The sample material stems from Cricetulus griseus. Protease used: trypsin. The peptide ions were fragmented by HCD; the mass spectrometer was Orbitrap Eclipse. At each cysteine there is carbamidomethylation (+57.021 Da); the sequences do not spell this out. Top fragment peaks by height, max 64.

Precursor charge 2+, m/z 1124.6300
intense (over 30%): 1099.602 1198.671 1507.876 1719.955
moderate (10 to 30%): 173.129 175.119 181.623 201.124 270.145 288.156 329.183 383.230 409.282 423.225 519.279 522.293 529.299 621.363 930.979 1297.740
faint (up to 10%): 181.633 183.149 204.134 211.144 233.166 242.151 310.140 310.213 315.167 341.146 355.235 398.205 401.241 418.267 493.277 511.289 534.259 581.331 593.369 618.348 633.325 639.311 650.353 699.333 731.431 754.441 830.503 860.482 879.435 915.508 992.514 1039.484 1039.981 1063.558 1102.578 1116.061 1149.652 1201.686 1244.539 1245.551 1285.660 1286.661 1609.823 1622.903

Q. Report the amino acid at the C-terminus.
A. Lysine (K).

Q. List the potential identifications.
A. SLSLQPDPIVVPGDVIVSVEGK
Confidence: firm, 99%

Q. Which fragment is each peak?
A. {"173.129": "a2", "183.149": "internal PI-CO", "201.124": "b2", "204.134": "y2", "211.144": "internal PI", "242.151": "internal LQ", "270.145": "b3-H2O", "288.156": "b3", "310.140": "internal PDP", "310.213": "internal PIV", "315.167": "y3-H2O", "329.183": "internal SLQ", "341.146": "internal QPD", "383.230": "b4-H2O", "401.241": "b4", "409.282": "internal PIVV", "423.225": "internal PDPI", "511.289": "b5-H2O", "519.279": "y5", "522.293": "internal PDPIV", "529.299": "b5", "581.331": "internal PGDVIV", "618.348": "y6", "621.363": "internal PDPIVV", "731.431": "y7", "754.441": "y15^2", "830.503": "y8", "860.482": "y17^2", "915.508": "y18-H2O^2", "1099.602": "y11", "1149.652": "b11", "1198.671": "y12", "1297.740": "y13", "1507.876": "y15", "1622.903": "y16", "1719.955": "y17"}

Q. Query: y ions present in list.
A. y2, y5, y6, y7, y8, y11, y12, y13, y15, y16 and y17.

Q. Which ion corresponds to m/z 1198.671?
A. Ion: y12. m/z: 1198.671. Corresponds to the last 12 residues (VPGDVIVSVEGK), charge 1+.

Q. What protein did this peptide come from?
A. GM2 ganglioside activator protein (Gm2a, A0A8C2QGW8), residues 50 to 71 (other genes whose proteins hold it: 1).

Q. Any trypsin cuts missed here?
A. No, none.